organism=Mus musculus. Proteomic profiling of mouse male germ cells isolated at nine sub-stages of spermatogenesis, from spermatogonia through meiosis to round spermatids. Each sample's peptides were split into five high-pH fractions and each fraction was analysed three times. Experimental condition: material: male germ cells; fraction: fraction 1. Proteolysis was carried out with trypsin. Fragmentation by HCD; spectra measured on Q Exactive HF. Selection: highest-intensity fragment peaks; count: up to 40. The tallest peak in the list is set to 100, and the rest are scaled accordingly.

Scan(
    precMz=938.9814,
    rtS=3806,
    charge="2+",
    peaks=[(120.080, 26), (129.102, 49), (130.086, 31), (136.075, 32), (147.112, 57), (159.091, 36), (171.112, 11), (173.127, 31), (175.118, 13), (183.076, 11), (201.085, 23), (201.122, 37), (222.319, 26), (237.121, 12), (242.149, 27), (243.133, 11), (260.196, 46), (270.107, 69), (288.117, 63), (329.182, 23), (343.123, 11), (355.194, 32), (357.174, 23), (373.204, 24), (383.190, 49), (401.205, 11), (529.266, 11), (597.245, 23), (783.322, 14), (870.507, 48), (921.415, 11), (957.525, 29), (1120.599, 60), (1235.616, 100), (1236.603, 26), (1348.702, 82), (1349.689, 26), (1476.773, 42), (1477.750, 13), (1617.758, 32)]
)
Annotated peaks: {"y1": 147.112, "y2": 260.196, "y7": 870.507, "y8": 957.525, "y9": 1120.599, "y10": 1235.616, "y11": 1348.702, "y12": 1476.773, "b2": 201.085, "b3": 288.117, "b4": 401.205, "b5": 529.266, "b14": 1617.758, "y1-H2O": 129.102, "y1-NH3": 130.086, "b2-H2O": 183.076, "b3-H2O": 270.107, "b4-H2O": 383.190, "a4": 373.204, "SI-CO internal": 173.127, "SI internal": 201.122, "IQ internal": 242.149, "SIQ internal": 329.182, "QID internal": 357.174, "Imm-Y": 136.075}
Match: EASIQIDYSPLREDLK - 99%
Modified residues: none; Formula: C82H133N21O29; Theoretical neutral mass: 1875.9578 Da; Mass error: -5.1 ppm; Intensity explained: 78%; Bond coverage: 10 of 15; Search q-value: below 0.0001; Protein match: Structural maintenance of chromosomes protein 1B (Smc1b, Q920F6); Location: 971-986; Observed mass: 1875.948 Da; Order not fixed by the main ion series: E1-A2, P10-D14